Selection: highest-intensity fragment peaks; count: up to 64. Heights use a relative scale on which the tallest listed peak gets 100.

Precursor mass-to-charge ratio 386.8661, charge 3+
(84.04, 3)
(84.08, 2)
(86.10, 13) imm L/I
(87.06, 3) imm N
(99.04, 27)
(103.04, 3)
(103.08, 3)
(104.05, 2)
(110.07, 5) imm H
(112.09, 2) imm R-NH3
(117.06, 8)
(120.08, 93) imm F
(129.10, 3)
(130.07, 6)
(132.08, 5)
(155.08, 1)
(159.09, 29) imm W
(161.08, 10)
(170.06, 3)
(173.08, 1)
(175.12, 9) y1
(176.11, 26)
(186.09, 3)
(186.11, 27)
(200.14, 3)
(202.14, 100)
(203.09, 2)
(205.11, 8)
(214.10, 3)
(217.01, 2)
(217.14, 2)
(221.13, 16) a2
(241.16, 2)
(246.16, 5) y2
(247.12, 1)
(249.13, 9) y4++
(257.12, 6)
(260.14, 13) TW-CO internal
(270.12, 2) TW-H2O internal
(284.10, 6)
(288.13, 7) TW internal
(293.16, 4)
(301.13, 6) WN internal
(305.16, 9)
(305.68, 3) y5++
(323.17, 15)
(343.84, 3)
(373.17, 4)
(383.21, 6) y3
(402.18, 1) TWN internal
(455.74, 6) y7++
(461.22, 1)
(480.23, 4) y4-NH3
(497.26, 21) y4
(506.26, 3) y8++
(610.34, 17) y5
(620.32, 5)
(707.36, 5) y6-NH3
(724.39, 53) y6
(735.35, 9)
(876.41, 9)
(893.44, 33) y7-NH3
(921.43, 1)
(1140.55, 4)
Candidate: FTWNINHAR
Estimated confidence: high, 99%
Other possibilities: none in contention
Calculated mass: 1157.5730 Da; Explained intensity: 52%; Bonds covered: 8 of 8; Protein match: PRELI domain-containing protein 1, mitochondrial (PRELID1, Q9Y255); Location: 96-104; Organism: Homo sapiens

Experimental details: Sample origin: Homo sapiens. Conditions of this sample: extract: MHC class I immunoprecipitated peptides. The experiment did not involve protease digestion of the sample. Recorded on orbitrap.